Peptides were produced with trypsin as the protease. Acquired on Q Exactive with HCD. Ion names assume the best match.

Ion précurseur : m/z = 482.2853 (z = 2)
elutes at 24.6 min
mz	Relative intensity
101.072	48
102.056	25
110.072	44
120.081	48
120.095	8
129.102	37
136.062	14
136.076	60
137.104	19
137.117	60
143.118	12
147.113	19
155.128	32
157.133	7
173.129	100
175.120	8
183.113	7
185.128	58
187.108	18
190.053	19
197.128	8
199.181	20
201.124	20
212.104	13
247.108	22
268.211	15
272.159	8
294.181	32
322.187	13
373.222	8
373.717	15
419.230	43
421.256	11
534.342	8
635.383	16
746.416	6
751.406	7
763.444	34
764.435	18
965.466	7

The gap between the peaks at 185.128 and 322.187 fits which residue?
A gap of 137.059 fits histidine (H), residue mass 137.059.

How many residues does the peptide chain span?
Peptide length = 8 residues.

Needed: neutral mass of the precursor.
Using (m/z − 1.00728) × 2, the mass is 962.556 Da.

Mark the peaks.
a2 173.129; y1 185.128; imm Q 101.072; imm H 110.072; y6 763.444; b2 201.124; y5 635.383; y6-NH3++ 373.717; y2 322.187; y3 421.256; y6-H2O++ 373.222; y4 534.342; b2-H2O 183.113; y6-NH3 746.416

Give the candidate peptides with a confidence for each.
TVQTIVHR[+10.0083] - confident